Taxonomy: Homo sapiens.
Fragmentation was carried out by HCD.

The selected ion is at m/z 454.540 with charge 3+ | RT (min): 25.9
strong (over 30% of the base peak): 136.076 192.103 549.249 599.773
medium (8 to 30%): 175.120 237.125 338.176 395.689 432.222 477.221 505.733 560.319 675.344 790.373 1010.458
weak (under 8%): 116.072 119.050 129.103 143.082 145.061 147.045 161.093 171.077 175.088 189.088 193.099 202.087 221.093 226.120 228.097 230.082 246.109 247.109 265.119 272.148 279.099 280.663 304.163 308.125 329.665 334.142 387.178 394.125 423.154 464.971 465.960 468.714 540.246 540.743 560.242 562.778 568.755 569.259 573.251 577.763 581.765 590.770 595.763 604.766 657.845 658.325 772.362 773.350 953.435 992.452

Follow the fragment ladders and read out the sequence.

Since the precursor at m/z 454.540 has charge 3+, its neutral mass is 1360.598 Da.

y ladder from the C-terminus, baseline water + proton = 19.018:
y1 175.120: +156.102 = R
y2 304.163: +129.043 = E
y3 432.222: +128.059 = Q
y4 560.319: +128.097 = K
y5 675.344: +115.025 = D
y6 790.373: +115.029 = D
y7 953.435: +163.062 = Y
y8 1010.458: +57.023 = G
MH+ exceeds the last y ion by 351.15, corresponding to an open gap

That gives {351.15}GYDDKQER; these steps do not settle the rest.

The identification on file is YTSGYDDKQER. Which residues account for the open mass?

Gap 351.15 -> YTS (351.143)
Total: 1360.590 Da calculated, 1360.598 Da from the precursor.

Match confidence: 99%
Explained peaks: Imm-Y at 136.076, internal SG at 145.061, internal TS-CO at 161.093, internal TS-H2O at 171.077, y(1) at 175.120, internal TS at 189.088, internal GY-CO at 193.099, internal GY at 221.093, internal TSG-H2O at 228.097, a(2) at 237.125, internal TSG at 246.109, b(2)-H2O at 247.109, b(2) at 265.119, y(4)-NH3^2 at 272.148, internal YD at 279.099, y(4)^2 at 280.663, y(2) at 304.163, internal SGY at 308.125, y(5)-NH3^2 at 329.665, b(3)-H2O at 334.142, y(5)^2 at 338.176, y(6)-NH3^2 at 387.178, internal YDD at 394.125, y(6)^2 at 395.689, internal SGYD at 423.154, y(3) at 432.222, y(7)^2 at 477.221, y(8)^2 at 505.733, y(9)-H2O^2 at 540.246, y(9)-H2O^2 iso1 at 540.743, y(9)^2 at 549.249, y(4) at 560.319, y(10)-H2O^2 at 590.770, y(10)^2 at 599.773, y(5) at 675.344, y(6)-H2O at 772.362, y(6)-NH3 at 773.350, y(6) at 790.373, y(7) at 953.435, y(8)-H2O at 992.452, y(8) at 1010.458